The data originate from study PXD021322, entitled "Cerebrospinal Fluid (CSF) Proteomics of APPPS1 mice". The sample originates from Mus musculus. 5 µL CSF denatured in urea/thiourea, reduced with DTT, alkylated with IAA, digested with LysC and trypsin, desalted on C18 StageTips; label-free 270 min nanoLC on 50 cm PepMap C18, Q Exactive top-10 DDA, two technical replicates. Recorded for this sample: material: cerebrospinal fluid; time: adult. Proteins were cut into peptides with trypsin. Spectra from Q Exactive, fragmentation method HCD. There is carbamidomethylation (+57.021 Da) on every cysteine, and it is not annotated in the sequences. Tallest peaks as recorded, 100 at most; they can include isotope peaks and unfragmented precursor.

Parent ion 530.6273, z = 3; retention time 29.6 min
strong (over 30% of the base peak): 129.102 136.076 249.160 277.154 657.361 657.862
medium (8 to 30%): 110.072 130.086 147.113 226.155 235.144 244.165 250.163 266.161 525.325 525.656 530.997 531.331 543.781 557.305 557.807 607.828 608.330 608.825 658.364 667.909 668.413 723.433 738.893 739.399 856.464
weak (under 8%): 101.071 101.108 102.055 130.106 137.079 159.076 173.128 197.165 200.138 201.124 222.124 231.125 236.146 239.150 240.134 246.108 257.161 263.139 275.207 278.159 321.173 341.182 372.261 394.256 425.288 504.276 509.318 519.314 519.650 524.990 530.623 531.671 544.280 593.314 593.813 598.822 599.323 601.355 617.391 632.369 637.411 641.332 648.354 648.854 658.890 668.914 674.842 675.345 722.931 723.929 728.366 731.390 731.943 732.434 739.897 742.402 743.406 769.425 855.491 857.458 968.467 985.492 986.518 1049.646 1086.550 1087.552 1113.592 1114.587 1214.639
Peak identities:
m/z 101.071: imm. Q
m/z 101.108: imm. K
m/z 110.072: imm. H
m/z 129.102: y1-18
m/z 130.086: y1-17
m/z 130.106: y1-18 13C
m/z 136.076: imm. Y
m/z 137.079: imm. Y 13C
m/z 147.113: y1
m/z 159.076: int. TG
m/z 173.128: int. VT-28
m/z 200.138: int. AK
m/z 201.124: int. VT
m/z 235.144: int. YV-28
m/z 236.146: int. YV-28 13C
m/z 246.108: int. TGS
m/z 249.160: a2
m/z 250.163: a2 13C
m/z 263.139: int. YV
m/z 275.207: y2
m/z 277.154: b2
m/z 278.159: b2 13C
m/z 530.623: parent^3
m/z 557.305: y11^2
m/z 557.807: y11^2 13C
m/z 598.822: y12-18^2
m/z 599.323: y12-18^2 13C
m/z 607.828: y12^2
m/z 608.330: y12^2 13C
m/z 632.369: y6
m/z 648.354: y13-18^2
m/z 648.854: y13-17^2
m/z 657.361: y13^2
m/z 657.862: y13^2 13C
m/z 658.364: y13^2 13C2
m/z 738.893: y14^2
m/z 739.399: y14^2 13C
m/z 739.897: y14^2 13C2
m/z 769.425: y7
m/z 856.464: y8
m/z 1113.592: y11
m/z 1114.587: y11 13C
m/z 1214.639: y12
Peptide call: IYVTGSLSHSAQAKK
Assignment confidence: high
Could also be: n/a
PTMs: none; Chemical formula: C70H116N20O22; Monoisotopic mass: 1588.8573 Da; Precursor mass error: +1.7 ppm; Matched intensity: 64%; Order not fixed by the main ion series: G5-L7, S10-A13